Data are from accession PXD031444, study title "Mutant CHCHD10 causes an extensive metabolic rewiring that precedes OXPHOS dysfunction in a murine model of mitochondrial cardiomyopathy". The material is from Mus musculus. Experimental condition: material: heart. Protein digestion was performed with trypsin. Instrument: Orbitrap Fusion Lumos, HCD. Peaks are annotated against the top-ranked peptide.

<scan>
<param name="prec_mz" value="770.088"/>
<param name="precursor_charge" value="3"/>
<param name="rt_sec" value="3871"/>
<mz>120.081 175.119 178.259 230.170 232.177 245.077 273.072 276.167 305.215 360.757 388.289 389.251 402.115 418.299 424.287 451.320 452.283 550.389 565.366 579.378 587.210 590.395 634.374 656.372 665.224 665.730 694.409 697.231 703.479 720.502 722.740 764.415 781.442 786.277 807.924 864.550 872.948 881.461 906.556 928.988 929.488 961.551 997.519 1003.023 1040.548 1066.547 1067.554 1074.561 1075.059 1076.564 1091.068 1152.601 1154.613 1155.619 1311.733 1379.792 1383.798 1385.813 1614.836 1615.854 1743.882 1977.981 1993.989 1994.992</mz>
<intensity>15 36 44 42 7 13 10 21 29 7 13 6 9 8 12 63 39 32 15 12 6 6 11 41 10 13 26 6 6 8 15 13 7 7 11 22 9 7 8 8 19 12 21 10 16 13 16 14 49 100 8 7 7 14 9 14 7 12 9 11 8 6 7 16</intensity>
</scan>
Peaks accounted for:
656.372	y8++
452.283	b1+
175.119	y1+
305.215	intact tag
694.409	b3+
997.519	b6+
1067.554	b7-H2O+ M+1
120.081	imm(F)
565.366	b2+
1066.547	b7-H2O+
764.415	y10++
424.287	a1+
807.924	y11++
1614.836	y11+
1311.733	y8+
928.988	y13++
1743.882	y12+
720.502	y3+
360.757	y3++
781.442	b4+
590.395	y2-NH3+
703.479	y3-NH3+
Peptide: (+304.21)-FLESTDSFNNELK(+304.21)R
Match probability: 0.99
Modifications: a TMTpro tag on the N-terminus and a TMTpro tag on K13; Elemental formula: C90[13C]14H164N22[15N]4O32; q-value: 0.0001; Source protein: SWI/SNF-related matrix-associated actin-dependent regulator of chromatin subfamily E member 1 (Smarce1, O54941); Organism: Mus musculus; Measured neutral mass: 2307.242 Da; Order taken from the database: T5-D6, S7-E11, L12-K13